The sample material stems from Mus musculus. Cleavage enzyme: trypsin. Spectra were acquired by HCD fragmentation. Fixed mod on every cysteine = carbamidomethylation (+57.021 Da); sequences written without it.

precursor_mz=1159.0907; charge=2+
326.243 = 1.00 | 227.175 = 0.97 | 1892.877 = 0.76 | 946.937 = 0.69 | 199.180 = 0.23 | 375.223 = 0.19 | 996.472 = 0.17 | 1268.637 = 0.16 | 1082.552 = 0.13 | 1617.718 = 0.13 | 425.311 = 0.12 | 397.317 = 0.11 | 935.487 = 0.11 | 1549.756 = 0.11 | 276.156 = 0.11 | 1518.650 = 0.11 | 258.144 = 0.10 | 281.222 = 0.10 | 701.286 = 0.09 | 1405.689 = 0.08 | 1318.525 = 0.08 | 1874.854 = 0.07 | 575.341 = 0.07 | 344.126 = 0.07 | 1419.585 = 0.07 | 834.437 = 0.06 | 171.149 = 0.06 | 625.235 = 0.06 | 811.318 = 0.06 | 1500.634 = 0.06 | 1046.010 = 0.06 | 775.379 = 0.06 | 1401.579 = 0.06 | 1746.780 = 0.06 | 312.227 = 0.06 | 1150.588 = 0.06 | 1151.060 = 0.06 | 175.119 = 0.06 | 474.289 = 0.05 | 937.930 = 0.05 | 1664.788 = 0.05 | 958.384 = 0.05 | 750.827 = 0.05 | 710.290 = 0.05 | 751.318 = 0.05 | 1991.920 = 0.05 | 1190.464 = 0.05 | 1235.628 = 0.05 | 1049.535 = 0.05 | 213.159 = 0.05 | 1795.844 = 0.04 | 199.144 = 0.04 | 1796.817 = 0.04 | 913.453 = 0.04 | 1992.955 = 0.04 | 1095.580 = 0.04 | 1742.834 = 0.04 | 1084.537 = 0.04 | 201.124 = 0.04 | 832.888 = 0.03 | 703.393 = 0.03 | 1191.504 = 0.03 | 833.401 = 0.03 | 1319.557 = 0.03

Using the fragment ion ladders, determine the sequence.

The precursor is at m/z 1159.0907, its charge is 2+, and its neutral mass is 2316.167 Da.

In the y series, reading runs from the C-terminus and begins at water plus a proton (19.018):
y2 276.156: +257.138 = a gap that could be E + K, or R + T
y3 375.223: +99.067 = V
y4 474.289: +99.066 = V
y5 575.341: +101.052 = T
y6 703.393: +128.052 = Q
y7 834.437: +131.044 = M
y8 935.487: +101.050 = T
y9 1082.552: +147.065 = F
y10 1268.637: +186.085 = W
y11 1405.689: +137.052 = H
y13 1549.756: +144.067 = a gap that could be G + S
y14 1664.788: +115.032 = D
y16 1892.877: +228.089 = a gap that could be M + P, or N + N
Subtracting the last y ion from MH+: 424.30 = an unresolved gap

b ladder from the N-terminus, baseline proton = 1.007:
b2 227.175: +226.168 = possibly L/I + L/I
b3 326.243: +99.068 = V
b4 425.311: +99.068 = V
b 1049.535: +624.224 = an unresolved gap
b 1235.628: +186.093 = W
b 1742.834: +507.206 = an unresolved gap

From these steps alone: <gap 226.168>VV<gap 228.089>D<gap 144.067>HWFTMQTVV<gap 257.138>.

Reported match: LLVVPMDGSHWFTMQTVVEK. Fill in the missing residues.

LL weighs 226.168, for the gap of 226.168.
PM weighs 228.093, for the gap of 228.089.
GS weighs 144.053, for the gap of 144.067.
EK weighs 257.138, for the gap of 257.138.
Peptide mass: 2316.165 Da (calculated).

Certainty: 99%
Peaks accounted for: 326.24 (b3) | 227.18 (b2) | 1892.88 (y16) | 946.94 (y16^2+) | 199.18 (a2) | 375.22 (y3) | 996.47 (y17^2+) | 1268.64 (y10) | 1082.55 (y9) | 425.31 (b4) | 397.32 (a4) | 935.49 (y8) | 1549.76 (y13) | 276.16 (y2) | 258.14 (y2-H2O) | 1405.69 (y11) | 1874.85 (y16-H2O) | 575.34 (y5) | 344.13 (int PMD) | 834.44 (y7) | 171.15 (int VV-CO) | 625.24 (int PMDGSH) | 1046.01 (y18^2+) | 775.38 (y13^2+) | 312.23 (int LVV) | 1150.59 (parent-NH3^2+) | 474.29 (y4) | 937.93 (y16-H2O^2+) | 1664.79 (y14) | 1991.92 (y17) | 1235.63 (b11) | 1049.54 (b10) | 213.16 (int LV) | 199.14 (int VV) | 913.45 (b16-H2O^2+) | 1742.83 (b15) | 201.12 (int TV) | 832.89 (y14^2+) | 703.39 (y6)